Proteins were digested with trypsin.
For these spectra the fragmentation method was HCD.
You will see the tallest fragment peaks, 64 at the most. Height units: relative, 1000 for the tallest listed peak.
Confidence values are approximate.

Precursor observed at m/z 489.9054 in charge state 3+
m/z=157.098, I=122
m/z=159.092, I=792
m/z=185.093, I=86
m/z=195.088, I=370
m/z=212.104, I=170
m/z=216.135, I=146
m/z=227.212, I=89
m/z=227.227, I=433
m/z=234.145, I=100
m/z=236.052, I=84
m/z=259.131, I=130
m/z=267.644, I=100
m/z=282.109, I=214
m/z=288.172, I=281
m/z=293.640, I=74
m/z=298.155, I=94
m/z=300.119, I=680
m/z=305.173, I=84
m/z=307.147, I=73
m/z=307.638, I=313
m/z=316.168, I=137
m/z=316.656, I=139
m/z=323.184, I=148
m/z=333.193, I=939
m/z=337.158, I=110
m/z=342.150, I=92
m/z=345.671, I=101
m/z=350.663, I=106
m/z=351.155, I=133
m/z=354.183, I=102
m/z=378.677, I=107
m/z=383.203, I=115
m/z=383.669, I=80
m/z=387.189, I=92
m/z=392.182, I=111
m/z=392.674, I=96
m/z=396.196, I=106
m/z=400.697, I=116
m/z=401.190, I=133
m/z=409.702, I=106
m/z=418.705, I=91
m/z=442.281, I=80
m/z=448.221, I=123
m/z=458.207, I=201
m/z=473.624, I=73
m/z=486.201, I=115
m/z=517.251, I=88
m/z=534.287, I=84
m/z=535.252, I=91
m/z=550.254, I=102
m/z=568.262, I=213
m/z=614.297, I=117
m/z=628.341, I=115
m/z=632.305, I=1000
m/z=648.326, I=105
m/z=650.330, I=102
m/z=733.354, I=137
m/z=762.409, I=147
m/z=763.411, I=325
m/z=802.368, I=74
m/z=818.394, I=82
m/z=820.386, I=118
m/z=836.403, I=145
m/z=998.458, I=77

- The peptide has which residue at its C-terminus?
  Lysine (K).

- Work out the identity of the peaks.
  [(333.193, "y2 +WK"), (448.221, "y3 +D"), (535.252, "y4 +S"), (632.305, "y5 +P"), (316.656, "y5 2+"), (733.354, "y6 +T"), (820.386, "y7 +S"), (195.088, "b2 +HG"), (323.184, "b3 +K"), (267.644, "b5 2+ +PN"), (648.326, "b6 +N"), (836.403, "b8 +ST"), (418.705, "b8 2+"), (568.262, "b11 2+ +PSD"), (316.168, "y2-NH3"), (614.297, "y5-H2O"), (802.368, "y7-H2O"), (305.173, "b3-H2O"), (517.251, "b5-NH3"), (259.131, "b5-NH3 2+"), (818.394, "b8-H2O"), (409.702, "b8-H2O 2+"), (157.098, "internal PS-CO"), (185.093, "internal PS"), (212.104, "internal PN"), (282.109, "internal PSD-H2O"), (300.119, "internal PSD"), (486.201, "internal PSDW"), (159.092, "imm. W")]

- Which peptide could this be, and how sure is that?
  - HGKPNNSTPSDWK (0.99)